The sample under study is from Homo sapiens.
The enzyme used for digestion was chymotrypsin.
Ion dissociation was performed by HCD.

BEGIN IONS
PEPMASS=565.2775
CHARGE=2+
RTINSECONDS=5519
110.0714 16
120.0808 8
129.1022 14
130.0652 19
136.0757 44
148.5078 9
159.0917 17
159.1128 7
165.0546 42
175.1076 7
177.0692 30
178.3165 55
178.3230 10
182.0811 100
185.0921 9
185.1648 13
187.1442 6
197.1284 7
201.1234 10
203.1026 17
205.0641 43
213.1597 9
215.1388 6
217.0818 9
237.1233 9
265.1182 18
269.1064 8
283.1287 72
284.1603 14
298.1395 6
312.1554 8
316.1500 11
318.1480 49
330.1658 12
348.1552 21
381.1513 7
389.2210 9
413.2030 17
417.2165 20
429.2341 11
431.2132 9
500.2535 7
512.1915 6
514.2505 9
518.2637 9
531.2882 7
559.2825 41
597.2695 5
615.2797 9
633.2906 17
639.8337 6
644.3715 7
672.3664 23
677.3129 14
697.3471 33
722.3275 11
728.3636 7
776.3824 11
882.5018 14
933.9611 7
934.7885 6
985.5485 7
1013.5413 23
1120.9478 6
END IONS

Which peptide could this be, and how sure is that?
TCLVTDLTTY
Estimated confidence: confident

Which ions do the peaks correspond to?
182.0811  y1
283.1287  y2
205.0641  b2
318.1480  b3
417.2165  b4
518.2637  b5
633.2906  b6
265.1182  y2-H2O
500.2535  b5-H2O
615.2797  b6-H2O
728.3636  b7-H2O
177.0692  a2
389.2210  a4
298.1395  int VTD-H2O
312.1554  int TDL-H2O
316.1500  int VTD
330.1658  int TDL
429.2341  int LVTD
431.2132  int TDLT
136.0757  Imm-Y

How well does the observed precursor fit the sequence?
The calculated m/z comes out at 565.2759, for an error of +2.8 ppm.

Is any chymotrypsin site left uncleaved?
The chain stayed uncut after L3 and L7, which makes 2.